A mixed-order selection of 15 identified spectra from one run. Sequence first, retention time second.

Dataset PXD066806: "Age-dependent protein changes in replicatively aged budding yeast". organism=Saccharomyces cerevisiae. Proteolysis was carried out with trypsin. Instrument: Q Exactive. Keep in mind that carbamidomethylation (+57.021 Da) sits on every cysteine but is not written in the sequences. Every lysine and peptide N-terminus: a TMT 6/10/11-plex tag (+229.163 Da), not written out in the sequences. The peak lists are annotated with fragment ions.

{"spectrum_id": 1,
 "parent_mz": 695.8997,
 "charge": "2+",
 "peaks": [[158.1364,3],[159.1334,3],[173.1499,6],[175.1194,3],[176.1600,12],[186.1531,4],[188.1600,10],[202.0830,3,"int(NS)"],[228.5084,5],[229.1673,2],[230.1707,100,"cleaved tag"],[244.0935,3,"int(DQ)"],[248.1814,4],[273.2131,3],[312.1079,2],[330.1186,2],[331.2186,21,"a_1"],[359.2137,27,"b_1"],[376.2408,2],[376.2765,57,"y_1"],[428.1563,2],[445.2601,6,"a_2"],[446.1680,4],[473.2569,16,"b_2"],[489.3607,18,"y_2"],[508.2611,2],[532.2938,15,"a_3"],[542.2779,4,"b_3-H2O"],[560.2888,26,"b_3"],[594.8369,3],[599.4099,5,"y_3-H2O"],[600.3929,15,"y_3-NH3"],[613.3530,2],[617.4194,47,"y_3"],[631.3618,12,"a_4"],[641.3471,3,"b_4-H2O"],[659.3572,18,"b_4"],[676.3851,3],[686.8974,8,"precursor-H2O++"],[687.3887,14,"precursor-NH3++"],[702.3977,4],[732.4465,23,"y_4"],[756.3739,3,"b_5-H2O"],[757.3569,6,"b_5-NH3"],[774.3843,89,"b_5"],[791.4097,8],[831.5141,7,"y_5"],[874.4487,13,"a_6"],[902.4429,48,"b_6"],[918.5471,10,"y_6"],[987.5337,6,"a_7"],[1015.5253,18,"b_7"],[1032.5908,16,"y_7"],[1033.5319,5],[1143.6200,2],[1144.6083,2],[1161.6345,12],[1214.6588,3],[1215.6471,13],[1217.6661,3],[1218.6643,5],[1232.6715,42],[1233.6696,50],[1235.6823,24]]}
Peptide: ENSVDQIK
Reliability: 99%
Other contenders: none
Eluted at 60.7 min

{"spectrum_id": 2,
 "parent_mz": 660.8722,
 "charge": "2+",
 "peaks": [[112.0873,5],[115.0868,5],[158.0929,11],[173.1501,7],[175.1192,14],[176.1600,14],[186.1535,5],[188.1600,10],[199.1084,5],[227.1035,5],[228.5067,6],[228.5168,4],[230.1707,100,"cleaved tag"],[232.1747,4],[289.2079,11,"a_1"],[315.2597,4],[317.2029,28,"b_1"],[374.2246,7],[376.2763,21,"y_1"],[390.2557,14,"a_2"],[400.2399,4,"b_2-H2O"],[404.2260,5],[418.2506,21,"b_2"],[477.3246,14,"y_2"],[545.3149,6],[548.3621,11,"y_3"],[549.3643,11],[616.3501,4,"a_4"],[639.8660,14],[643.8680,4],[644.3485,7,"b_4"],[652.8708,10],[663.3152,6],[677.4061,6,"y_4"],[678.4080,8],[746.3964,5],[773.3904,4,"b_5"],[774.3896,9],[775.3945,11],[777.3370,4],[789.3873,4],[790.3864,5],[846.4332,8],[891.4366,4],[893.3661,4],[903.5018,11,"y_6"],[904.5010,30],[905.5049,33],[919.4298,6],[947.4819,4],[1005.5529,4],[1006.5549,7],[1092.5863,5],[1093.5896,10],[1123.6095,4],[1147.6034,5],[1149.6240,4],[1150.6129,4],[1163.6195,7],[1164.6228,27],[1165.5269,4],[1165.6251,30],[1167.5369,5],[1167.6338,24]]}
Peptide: STPEEATK
Reliability: 99%
Other contenders: none
Eluted at 44.0 min

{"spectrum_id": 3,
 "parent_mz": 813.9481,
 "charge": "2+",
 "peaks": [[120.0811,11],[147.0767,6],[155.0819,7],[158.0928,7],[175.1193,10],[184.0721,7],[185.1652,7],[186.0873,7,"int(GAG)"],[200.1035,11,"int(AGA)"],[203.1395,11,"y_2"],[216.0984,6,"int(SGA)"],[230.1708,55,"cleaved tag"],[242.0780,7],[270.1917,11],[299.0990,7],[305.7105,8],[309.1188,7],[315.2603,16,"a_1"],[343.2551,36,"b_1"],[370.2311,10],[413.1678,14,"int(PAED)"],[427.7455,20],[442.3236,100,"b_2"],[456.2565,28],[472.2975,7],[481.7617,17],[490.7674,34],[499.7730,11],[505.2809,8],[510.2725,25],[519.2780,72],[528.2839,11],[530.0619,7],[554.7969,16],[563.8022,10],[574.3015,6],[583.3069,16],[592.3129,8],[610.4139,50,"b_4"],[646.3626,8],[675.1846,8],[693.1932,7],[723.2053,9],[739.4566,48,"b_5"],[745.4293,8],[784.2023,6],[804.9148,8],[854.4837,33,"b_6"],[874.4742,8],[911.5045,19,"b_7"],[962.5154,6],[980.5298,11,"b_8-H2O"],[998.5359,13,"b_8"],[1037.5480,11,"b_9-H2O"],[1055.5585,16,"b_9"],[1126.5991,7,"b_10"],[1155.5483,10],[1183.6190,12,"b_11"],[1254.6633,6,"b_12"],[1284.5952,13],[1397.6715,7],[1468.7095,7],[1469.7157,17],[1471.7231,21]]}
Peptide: IVPAEDGSGAGAAVIA
Reliability: 99%
Other contenders: none
Eluted at 100.7 min

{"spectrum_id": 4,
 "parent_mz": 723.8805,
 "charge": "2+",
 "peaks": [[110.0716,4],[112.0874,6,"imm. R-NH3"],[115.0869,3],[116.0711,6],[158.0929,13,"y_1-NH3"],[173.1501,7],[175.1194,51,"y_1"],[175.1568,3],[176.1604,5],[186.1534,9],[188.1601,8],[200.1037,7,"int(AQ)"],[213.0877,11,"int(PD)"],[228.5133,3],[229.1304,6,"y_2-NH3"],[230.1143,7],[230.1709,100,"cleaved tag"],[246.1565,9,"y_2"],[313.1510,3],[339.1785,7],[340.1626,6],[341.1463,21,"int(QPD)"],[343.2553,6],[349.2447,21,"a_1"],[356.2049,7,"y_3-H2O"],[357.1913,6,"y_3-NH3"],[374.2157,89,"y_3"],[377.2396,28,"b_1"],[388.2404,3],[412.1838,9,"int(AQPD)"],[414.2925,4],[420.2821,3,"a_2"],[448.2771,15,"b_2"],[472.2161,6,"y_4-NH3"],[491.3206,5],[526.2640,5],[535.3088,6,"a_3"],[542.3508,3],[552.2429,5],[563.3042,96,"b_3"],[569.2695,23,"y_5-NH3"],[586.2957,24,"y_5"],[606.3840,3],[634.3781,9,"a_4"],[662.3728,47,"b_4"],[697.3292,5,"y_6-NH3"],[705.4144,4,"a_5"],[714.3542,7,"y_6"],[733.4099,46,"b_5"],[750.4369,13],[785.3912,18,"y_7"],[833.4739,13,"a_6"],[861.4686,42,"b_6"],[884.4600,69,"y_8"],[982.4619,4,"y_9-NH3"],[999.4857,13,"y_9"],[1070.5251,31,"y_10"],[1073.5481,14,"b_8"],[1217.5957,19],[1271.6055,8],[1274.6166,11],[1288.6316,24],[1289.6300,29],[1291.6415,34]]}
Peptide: FADVAQPDQAR
Reliability: 99%
Other contenders: none
Eluted at 67.5 min

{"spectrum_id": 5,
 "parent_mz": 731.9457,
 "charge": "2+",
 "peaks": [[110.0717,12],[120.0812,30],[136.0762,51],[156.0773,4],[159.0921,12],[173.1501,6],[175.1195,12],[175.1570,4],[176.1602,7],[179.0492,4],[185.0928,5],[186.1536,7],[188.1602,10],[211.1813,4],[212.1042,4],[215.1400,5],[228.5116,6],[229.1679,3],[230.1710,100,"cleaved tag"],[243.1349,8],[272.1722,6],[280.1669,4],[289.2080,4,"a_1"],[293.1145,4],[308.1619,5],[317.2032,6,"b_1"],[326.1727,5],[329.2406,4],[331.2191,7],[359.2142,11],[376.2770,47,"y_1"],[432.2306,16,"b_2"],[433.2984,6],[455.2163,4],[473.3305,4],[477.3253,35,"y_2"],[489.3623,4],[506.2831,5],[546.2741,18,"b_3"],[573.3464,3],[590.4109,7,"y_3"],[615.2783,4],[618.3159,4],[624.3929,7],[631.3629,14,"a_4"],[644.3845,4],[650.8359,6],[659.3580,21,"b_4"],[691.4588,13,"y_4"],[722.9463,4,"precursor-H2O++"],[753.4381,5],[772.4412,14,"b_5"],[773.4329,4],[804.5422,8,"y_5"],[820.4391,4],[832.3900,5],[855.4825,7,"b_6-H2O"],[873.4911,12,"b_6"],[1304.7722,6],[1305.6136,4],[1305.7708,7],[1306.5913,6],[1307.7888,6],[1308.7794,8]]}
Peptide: SDNLLTITK
Reliability: 99%
Other contenders: none
Eluted at 113.9 min

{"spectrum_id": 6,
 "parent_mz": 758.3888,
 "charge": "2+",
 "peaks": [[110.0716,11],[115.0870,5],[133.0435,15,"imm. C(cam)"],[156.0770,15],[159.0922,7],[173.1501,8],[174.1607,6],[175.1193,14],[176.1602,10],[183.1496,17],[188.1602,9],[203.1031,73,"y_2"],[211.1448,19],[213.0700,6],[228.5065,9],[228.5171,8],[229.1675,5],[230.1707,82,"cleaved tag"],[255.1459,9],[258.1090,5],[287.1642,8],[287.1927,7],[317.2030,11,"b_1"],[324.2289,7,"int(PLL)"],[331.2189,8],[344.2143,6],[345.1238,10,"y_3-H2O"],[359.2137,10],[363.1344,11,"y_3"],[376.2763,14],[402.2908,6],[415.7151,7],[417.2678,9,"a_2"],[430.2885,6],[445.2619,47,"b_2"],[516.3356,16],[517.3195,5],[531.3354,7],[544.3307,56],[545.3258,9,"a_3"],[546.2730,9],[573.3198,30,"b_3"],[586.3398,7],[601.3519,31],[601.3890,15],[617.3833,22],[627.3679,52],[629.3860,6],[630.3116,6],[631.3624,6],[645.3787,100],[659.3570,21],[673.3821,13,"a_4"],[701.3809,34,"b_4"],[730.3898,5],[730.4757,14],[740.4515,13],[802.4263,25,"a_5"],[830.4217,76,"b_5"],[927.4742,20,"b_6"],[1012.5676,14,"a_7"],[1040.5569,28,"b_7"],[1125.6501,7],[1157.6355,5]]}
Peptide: SQQQEPLLCPS
Reliability: 99%
Other contenders: none
Eluted at 76.2 min

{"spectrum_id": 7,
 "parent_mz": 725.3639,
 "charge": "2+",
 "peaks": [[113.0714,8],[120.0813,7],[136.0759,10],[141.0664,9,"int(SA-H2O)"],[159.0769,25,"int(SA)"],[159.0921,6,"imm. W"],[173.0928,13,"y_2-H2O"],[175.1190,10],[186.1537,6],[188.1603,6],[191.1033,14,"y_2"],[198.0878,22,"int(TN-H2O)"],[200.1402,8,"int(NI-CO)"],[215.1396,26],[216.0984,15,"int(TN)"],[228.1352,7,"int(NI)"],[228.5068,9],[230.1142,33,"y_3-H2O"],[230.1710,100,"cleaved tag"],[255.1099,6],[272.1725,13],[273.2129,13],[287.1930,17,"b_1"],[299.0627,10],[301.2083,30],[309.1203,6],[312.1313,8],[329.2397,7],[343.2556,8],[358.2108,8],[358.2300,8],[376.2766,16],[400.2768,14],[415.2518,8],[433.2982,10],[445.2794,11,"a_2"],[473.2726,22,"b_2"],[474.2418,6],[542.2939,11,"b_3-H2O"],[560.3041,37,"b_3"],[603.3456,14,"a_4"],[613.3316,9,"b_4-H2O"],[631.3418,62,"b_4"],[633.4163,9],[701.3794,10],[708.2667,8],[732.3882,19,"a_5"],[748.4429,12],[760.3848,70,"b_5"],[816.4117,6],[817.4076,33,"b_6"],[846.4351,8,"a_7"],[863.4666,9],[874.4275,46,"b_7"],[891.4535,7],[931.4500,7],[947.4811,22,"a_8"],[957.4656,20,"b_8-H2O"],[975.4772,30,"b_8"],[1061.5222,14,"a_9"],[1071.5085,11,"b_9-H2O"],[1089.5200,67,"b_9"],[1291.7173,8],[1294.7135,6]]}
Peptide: GWSAEGGTNIGTA
Reliability: 99%
Other contenders: none
Eluted at 83.8 min

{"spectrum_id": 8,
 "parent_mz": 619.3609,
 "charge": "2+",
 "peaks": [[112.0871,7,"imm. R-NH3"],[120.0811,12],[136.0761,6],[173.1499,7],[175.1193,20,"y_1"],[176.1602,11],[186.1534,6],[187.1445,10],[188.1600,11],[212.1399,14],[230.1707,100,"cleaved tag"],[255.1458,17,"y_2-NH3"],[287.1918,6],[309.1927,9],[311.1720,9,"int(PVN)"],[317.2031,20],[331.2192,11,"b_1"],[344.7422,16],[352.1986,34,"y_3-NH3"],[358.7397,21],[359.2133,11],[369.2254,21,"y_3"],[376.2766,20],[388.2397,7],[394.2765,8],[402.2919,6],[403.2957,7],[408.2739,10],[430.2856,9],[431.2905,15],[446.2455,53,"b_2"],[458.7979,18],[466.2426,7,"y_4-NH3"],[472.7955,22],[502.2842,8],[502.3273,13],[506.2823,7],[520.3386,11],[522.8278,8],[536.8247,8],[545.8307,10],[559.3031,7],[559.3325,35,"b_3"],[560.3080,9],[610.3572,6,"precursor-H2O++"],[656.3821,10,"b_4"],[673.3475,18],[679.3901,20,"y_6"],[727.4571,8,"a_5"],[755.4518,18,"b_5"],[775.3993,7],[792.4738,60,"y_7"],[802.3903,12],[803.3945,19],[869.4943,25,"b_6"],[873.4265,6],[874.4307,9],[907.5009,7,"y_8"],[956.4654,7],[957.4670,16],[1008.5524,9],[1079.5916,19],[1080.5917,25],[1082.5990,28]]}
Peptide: TDLPVNPPR
Reliability: 99%
Other contenders: none
Eluted at 67.2 min

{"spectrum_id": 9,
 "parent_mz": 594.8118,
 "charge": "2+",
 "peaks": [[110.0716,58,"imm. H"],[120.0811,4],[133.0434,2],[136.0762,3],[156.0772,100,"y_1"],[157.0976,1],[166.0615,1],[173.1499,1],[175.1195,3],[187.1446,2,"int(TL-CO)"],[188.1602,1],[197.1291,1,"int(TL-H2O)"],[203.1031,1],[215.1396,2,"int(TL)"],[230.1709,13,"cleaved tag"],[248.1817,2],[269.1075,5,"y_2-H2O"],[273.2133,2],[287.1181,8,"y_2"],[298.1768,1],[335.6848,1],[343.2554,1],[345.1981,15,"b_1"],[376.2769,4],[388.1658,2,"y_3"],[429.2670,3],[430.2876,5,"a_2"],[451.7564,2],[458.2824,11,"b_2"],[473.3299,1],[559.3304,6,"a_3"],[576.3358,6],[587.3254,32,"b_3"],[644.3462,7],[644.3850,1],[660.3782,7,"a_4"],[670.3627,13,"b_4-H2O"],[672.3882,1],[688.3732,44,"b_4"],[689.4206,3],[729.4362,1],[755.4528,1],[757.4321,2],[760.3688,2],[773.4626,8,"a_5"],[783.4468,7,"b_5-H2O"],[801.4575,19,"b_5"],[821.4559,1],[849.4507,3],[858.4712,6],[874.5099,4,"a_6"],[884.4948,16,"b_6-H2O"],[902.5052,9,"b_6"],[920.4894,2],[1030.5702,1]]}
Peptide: DLETLTMH
Reliability: 99%
Other contenders: none
Eluted at 84.1 min

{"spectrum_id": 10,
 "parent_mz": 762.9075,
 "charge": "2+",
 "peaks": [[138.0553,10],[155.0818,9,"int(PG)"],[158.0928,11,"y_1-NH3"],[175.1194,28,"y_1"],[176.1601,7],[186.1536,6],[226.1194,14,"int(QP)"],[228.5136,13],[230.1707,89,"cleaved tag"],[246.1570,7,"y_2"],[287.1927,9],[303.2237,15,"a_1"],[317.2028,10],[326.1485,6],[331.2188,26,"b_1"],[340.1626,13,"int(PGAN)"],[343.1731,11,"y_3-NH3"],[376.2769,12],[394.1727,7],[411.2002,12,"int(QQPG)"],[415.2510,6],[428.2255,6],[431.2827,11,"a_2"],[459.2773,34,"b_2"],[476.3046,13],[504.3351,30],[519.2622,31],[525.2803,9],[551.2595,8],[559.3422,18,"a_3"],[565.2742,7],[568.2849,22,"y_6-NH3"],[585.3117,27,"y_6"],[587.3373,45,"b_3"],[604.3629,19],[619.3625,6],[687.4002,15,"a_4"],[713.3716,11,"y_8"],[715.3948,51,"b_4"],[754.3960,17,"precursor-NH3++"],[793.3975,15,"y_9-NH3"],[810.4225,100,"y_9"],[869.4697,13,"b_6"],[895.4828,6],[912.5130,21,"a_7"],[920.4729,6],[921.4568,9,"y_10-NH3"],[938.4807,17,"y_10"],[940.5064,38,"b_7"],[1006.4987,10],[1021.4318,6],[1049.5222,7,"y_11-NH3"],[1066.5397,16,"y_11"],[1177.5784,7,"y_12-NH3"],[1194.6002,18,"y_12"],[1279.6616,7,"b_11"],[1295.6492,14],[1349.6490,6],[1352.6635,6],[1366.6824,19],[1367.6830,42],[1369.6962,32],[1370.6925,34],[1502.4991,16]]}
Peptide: TQQQPGAPGANAR
Reliability: 99%
Other contenders: none
Eluted at 34.1 min

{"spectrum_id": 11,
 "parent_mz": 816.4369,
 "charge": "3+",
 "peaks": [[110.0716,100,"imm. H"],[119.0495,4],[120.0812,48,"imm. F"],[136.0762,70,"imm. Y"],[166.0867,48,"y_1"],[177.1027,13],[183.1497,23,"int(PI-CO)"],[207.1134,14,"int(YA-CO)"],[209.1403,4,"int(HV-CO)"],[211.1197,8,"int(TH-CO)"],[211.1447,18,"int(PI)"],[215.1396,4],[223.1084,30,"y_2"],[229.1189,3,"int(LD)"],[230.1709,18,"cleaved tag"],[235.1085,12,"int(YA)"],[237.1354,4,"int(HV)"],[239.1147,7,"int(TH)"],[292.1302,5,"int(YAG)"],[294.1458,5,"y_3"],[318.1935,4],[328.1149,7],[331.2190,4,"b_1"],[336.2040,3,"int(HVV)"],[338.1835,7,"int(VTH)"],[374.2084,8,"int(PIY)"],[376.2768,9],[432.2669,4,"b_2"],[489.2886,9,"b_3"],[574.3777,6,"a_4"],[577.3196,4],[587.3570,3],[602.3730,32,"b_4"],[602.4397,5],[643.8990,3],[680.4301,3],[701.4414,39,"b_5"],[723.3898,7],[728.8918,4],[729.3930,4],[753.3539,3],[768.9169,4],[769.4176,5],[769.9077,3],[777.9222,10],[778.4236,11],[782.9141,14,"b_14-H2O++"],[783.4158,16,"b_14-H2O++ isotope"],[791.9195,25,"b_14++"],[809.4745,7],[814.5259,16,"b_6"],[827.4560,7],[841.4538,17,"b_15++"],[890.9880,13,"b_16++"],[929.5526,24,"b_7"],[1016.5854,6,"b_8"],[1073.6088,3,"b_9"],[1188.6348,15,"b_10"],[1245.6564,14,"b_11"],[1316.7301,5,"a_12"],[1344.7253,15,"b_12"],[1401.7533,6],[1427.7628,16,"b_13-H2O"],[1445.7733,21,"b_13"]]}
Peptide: TTGIVLDSGDGVTHVVPIYAGF
Reliability: 99%
Other contenders: none
Eluted at 124.8 min

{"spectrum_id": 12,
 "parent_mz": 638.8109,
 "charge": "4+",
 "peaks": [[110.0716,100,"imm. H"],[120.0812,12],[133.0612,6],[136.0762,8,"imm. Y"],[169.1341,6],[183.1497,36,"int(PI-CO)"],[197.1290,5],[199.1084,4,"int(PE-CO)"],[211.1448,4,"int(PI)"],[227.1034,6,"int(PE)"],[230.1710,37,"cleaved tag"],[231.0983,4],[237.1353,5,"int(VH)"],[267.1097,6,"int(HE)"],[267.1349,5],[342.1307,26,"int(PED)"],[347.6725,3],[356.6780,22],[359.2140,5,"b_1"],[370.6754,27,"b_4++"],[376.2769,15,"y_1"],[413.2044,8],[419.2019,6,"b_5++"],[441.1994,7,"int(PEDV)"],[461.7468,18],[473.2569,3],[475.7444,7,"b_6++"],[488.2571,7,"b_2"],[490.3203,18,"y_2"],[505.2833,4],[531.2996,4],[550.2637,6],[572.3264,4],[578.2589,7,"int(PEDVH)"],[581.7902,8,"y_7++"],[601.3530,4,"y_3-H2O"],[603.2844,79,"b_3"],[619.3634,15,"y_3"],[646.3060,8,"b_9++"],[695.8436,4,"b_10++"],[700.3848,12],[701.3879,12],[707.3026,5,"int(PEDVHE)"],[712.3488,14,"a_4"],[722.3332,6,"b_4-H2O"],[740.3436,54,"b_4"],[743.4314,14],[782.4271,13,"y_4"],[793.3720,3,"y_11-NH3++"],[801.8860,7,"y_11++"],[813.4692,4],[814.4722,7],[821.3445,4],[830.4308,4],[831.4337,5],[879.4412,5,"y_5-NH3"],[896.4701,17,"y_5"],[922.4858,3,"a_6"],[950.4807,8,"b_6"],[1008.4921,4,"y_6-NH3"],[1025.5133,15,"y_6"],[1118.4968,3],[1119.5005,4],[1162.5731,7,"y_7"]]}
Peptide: EEDHPIPEDVHENYENK
Reliability: 99%
Other contenders: none
Eluted at 115.5 min

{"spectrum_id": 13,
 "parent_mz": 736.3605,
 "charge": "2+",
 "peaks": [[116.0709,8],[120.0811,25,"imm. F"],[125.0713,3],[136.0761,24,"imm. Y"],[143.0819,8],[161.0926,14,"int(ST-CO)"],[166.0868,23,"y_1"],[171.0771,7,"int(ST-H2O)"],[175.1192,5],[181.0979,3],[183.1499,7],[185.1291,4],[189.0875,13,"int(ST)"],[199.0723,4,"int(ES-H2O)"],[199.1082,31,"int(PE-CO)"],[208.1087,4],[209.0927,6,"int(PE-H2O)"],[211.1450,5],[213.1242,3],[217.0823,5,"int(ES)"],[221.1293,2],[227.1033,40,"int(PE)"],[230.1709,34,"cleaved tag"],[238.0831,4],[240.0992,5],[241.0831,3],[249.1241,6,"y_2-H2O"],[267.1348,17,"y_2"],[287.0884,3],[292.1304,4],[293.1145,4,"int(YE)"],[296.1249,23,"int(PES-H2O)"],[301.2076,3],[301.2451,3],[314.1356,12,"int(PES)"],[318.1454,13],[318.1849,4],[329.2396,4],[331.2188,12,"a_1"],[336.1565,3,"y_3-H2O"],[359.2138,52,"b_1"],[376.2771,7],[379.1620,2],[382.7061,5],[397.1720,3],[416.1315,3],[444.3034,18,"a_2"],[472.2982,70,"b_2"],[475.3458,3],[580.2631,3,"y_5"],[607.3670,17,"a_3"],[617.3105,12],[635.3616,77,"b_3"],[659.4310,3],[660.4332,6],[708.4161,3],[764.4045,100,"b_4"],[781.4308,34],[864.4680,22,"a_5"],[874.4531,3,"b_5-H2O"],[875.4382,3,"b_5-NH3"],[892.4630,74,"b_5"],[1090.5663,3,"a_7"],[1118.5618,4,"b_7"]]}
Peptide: EIYEQPESTF
Reliability: 99%
Other contenders: none
Eluted at 96.0 min

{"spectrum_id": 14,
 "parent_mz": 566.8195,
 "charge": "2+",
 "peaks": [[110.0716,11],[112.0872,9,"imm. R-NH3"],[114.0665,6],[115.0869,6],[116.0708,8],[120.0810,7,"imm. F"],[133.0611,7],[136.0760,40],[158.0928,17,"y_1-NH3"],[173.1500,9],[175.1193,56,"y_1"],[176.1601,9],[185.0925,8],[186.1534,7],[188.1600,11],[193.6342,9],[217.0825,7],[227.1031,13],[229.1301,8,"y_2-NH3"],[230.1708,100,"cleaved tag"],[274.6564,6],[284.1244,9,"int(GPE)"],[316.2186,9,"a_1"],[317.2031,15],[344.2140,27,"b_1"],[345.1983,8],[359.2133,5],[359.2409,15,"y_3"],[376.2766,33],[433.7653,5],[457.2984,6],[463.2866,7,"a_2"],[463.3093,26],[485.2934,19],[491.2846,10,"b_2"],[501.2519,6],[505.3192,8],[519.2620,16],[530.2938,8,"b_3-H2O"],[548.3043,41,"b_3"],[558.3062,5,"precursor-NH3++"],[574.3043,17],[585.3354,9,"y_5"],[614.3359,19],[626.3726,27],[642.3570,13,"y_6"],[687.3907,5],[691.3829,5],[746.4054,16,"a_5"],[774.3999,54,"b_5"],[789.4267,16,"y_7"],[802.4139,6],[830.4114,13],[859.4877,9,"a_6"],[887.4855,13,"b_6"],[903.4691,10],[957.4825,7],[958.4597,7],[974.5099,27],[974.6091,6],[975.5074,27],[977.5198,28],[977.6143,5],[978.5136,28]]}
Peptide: NFGPELAR
Reliability: 99%
Other contenders: none
Eluted at 70.0 min

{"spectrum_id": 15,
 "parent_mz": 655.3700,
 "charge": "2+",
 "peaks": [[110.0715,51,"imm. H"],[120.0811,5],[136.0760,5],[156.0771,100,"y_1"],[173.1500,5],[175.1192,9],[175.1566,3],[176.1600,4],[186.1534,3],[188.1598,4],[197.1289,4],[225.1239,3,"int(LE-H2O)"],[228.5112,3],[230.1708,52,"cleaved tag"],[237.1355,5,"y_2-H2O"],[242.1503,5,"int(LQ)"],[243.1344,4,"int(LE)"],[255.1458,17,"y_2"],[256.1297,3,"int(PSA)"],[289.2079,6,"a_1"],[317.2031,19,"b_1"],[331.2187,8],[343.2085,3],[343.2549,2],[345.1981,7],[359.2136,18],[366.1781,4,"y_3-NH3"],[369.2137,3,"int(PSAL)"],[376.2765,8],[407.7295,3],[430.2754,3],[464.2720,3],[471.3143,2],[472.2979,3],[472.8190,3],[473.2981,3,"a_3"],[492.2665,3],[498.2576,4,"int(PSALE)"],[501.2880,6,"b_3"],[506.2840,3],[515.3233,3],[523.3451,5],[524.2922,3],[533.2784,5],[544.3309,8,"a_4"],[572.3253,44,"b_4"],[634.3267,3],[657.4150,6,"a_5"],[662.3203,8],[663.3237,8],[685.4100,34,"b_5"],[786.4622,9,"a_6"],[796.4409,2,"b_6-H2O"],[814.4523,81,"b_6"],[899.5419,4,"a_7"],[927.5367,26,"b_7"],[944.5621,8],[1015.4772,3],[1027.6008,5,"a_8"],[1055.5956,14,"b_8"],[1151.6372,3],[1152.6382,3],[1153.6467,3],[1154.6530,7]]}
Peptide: SPSALELQVH
Reliability: 99%
Other contenders: none
Eluted at 77.0 min